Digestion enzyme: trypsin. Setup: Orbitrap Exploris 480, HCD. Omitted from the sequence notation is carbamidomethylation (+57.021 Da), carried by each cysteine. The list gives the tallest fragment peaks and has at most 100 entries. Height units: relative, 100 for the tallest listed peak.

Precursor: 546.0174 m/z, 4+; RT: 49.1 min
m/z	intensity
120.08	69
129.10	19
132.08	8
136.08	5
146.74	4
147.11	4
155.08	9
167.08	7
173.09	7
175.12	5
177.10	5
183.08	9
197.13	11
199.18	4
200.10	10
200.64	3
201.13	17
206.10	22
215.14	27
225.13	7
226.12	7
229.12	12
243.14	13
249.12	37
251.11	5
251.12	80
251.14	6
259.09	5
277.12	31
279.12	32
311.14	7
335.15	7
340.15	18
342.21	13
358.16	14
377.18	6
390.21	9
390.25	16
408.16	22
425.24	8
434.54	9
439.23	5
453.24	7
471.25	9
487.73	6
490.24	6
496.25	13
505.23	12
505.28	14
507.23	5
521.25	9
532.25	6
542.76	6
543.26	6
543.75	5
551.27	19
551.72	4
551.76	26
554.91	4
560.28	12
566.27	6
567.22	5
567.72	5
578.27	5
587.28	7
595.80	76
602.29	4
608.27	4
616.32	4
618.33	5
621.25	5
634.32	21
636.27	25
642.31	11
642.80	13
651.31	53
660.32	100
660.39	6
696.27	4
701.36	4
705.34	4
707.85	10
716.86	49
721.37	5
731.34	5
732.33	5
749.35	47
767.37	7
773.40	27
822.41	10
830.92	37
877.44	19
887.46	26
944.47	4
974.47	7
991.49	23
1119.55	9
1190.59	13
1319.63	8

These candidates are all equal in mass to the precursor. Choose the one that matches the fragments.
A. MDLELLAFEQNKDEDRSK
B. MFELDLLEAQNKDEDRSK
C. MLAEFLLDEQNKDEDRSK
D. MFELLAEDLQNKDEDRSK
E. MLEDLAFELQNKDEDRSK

B, sequence MFELDLLEAQNKDEDRSK. b and y ions matched to peaks: 15 for A, 23 for B, 14 for C, 19 for D and 15 for E.

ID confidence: high
Fragment annotation: 147.11 -> y1 +K | 390.25 -> y3 +RS | 505.28 -> y4 +D | 634.32 -> y5 +E | 877.44 -> y7 +KD | 439.23 -> y7^2+ | 496.25 -> y8^2+ +N | 1119.55 -> y9 +Q | 560.28 -> y9^2+ | 595.80 -> y10^2+ +A | 1319.63 -> y11 +E | 660.32 -> y11^2+ | 773.40 -> y13^2+ +LL | 830.92 -> y14^2+ +D | 887.46 -> y15^2+ +L | 279.12 -> b2 +MF | 408.16 -> b3 +E | 521.25 -> b4 +L | 636.27 -> b5 +D | 991.49 -> b8 +LLE | 1190.59 -> b10 +AQ | 716.86 -> b12^2+ +NK | 974.47 -> b16^2+ | 129.10 -> y1-H2O | 732.33 -> y6-NH3 | 487.73 -> y8-NH3^2+ | 551.27 -> y9-H2O^2+ | 551.76 -> y9-NH3^2+ | 587.28 -> y10-NH3^2+ | 651.31 -> y11-H2O^2+ | 731.34 -> b6-H2O | 707.85 -> b12-H2O^2+ | 251.12 -> a2 | 200.10 -> internal-AQ | 201.13 -> internal-LD-CO | 215.14 -> internal-EL-CO | 225.13 -> internal-EL-H2O | 229.12 -> internal-LD | 243.14 -> internal-EL | 249.12 -> internal-FE-CO | 277.12 -> internal-FE | 340.15 -> internal-ELD-H2O | 342.21 -> internal-LDL | 358.16 -> internal-ELD | 390.21 -> internal-FEL | 471.25 -> internal-ELDL | 505.23 -> internal-FELD | 120.08 -> Imm-F